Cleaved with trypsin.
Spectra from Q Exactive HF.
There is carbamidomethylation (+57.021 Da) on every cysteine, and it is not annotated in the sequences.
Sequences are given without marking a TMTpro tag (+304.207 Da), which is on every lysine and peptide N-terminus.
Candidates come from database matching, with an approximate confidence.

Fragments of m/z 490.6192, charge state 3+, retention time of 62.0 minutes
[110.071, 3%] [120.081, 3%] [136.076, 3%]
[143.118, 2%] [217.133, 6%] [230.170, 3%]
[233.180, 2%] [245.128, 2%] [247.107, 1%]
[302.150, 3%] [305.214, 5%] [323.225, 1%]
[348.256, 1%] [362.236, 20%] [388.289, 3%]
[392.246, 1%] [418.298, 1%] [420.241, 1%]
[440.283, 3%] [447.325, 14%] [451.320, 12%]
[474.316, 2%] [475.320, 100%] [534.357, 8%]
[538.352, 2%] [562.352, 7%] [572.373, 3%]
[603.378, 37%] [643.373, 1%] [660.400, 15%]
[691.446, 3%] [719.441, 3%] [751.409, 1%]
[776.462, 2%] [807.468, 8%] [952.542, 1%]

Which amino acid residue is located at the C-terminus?
Lysine, i.e. K.

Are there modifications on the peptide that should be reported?
Yes, it has dehydration on T7.

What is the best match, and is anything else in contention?
GLPFGCT(-18.01)K, probability 90%

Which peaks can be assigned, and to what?
120.081: F immonium, 217.133: PF-CO internal, 245.128: PF internal, 302.150: PFG internal, 305.214: intact tag, 362.236: b1+, 447.325: a2+, 451.320: y1+, 475.320: b2+, 534.357: y2+, 572.373: b3+, 691.446: a4+, 719.441: b4+, 751.409: y4+, 776.462: b5+

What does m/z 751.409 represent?
m/z 751.409 is due to y4+, that is, the last 4 residues (GCTK), charge 1+.

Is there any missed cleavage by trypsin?
Count: 0.

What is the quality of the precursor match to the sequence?
The calculated m/z comes out at 490.6192, for an error of 0.0 ppm.

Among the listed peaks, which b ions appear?
b1, b2, b3, b4 and b5.